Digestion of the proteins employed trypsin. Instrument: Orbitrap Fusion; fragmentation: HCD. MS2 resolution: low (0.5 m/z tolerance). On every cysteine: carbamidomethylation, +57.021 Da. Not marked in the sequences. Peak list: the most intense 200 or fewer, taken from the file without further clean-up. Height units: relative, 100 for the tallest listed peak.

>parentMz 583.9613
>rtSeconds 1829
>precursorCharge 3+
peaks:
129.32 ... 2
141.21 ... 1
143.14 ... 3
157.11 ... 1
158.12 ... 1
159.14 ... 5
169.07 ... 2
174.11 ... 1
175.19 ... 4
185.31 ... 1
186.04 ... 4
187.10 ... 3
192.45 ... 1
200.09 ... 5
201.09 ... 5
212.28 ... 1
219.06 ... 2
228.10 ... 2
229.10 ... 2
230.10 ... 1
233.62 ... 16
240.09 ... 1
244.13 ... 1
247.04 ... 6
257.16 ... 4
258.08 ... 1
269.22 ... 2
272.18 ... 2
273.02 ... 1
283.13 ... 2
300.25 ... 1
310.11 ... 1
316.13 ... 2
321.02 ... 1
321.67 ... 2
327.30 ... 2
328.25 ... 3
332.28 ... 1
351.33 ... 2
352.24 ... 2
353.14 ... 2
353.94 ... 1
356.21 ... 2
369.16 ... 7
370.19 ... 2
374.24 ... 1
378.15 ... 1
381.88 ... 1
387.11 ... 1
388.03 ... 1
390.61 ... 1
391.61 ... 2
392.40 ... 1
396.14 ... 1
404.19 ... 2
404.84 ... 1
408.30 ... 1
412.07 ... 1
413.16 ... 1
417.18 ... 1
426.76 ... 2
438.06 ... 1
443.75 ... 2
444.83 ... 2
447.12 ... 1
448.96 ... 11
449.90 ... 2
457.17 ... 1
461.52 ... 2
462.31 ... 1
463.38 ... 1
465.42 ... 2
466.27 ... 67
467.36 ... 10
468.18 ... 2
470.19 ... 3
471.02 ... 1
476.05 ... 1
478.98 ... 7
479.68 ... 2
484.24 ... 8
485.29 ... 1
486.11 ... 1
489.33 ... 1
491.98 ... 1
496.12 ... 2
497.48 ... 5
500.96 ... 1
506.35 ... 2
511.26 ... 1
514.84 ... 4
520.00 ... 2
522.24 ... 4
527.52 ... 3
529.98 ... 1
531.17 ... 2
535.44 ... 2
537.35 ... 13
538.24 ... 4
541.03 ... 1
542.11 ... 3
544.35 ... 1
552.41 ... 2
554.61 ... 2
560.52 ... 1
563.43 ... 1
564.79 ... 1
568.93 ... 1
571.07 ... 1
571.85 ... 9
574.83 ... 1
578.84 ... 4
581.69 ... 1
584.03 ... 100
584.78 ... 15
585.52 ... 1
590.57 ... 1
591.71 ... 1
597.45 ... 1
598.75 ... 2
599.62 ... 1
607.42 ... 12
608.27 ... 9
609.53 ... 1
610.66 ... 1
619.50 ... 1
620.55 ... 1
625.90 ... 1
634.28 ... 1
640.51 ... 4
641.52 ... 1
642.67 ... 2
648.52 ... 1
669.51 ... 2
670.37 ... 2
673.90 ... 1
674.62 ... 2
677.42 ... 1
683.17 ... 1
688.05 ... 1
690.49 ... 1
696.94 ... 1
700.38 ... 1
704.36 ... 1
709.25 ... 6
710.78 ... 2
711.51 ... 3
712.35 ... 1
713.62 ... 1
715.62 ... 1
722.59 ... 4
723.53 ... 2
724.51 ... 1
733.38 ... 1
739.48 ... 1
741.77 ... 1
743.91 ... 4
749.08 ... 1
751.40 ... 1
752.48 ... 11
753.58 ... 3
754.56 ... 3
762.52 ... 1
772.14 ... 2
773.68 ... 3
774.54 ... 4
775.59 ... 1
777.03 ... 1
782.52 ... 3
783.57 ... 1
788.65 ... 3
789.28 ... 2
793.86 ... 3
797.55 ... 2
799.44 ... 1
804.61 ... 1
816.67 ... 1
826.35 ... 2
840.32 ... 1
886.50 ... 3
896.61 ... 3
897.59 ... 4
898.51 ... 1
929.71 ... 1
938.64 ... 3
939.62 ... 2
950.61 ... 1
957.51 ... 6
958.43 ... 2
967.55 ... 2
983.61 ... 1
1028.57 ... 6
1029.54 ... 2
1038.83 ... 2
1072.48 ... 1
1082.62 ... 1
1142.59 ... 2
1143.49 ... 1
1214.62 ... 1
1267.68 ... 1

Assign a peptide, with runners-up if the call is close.
MDPVRSEAAANAAPPPR (confidence 99%)

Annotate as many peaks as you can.
466.27: y4
233.62: y4(2+)
537.35: y5
607.42: b12(2+)
752.48: y15(2+)
467.36: y4 isotope
571.85: b11(2+)
478.98: b9(2+)
369.16: y3
247.04: b2
957.51: b9
1028.57: b10
175.19: y1
538.24: y5 isotope
886.50: b8
272.18: y2
316.13: a3
1029.54: b10 isotope
219.06: a2
1142.59: b11
370.19: y3 isotope
958.43: b9 isotope
1143.49: b11 isotope

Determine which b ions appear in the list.
b2, b8, b9, b10, b11 and b12.